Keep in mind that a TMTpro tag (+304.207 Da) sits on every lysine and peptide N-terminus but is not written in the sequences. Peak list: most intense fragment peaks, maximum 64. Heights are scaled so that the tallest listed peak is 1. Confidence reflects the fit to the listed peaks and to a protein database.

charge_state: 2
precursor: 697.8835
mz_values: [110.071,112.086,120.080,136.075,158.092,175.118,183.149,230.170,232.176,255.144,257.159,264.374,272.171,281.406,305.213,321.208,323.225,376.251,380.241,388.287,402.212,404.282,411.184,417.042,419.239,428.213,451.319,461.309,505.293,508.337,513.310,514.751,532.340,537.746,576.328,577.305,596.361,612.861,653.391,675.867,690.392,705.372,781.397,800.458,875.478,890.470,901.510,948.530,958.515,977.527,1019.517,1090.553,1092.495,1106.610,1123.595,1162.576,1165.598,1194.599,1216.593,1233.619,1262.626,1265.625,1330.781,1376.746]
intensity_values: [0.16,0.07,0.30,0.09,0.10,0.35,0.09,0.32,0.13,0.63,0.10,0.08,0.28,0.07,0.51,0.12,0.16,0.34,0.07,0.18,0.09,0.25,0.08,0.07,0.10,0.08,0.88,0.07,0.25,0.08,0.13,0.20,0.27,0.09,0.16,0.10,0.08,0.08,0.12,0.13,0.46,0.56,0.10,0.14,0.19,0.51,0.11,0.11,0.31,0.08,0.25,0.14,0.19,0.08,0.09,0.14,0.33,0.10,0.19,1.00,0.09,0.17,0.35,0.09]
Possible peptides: {"AEAELGTFPR": "almost certain"}
Modifications: only the fixed ones
Formula: C56[13C]7H100N14[15N]2O19
Error: -0.1 ppm
Backbone bonds with an ion: 9 of 9
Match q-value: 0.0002
Protein: Biogenesis of lysosome-related organelles complex 1 subunit 4 (Bloc1s4, Q8VED2)
Position in protein: 158-167
Measured neutral mass: 1393.752 Da
Order not shown by the fragments: none
Peak labels: {"175.118": "y1", "272.171": "y2", "419.239": "y3", "577.305": "y5", "690.392": "y6", "890.470": "y8", "1019.517": "y9", "376.251": "b1", "505.293": "b2", "576.328": "b3", "705.372": "b4", "875.478": "b6", "1123.595": "b8", "158.092": "y1-NH3", "255.144": "y2-NH3", "402.212": "y3-NH3", "958.515": "b7-H2O", "112.086": "imm. R-NH3", "120.080": "imm. F", "305.213": "tag ion"}

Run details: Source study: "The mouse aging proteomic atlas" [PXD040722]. Sample source (organism): Mus musculus. Recorded for this sample: strain: C57BL/6J; genotype: wild type; mixed in run: ages 6, 15, 24 and 30 months. The proteins were cleaved with trypsin. The mass spectrometer used for acquisition was Orbitrap Fusion Lumos.